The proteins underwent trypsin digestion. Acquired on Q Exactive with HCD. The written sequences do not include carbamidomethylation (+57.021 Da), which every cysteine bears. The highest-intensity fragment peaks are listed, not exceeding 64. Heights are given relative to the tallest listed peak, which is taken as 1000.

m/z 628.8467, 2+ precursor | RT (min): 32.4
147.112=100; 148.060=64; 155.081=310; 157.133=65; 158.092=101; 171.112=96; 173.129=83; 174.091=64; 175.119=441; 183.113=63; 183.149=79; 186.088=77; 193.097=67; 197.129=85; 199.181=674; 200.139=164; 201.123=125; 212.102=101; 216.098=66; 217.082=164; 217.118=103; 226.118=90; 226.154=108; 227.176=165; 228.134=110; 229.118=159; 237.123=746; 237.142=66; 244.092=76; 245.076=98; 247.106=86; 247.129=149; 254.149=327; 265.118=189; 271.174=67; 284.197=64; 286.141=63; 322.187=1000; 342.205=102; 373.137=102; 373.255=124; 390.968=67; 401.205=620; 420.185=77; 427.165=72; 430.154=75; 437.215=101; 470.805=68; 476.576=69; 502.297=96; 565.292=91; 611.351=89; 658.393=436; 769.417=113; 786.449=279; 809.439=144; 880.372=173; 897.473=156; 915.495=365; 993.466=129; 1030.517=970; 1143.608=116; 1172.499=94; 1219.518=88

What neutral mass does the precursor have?
Computed: 1255.679 Da. Method: (m/z − 1.00728) × 2.

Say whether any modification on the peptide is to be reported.
No, none to report.

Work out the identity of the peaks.
ion	m/z
y1 +R	175.119
y3 +VV	373.255
y4 +E	502.297
y6 +GV	658.393
y7 +Q	786.449
y8 +E	915.495
y9 +D	1030.517
y10 +I	1143.608
b2 +II	227.176
b3 +D	342.205
y1-NH3	158.092
y7-NH3	769.417
y8-H2O	897.473
a2	199.181
int(GVE)	286.141
int(DEQ)	373.137

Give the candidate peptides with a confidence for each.
1. IIDEQGVEVVR (very strong)

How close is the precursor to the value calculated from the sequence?
From the calculated m/z, 628.8459, an error of +1.3 ppm follows.

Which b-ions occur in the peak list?
b2 and b3.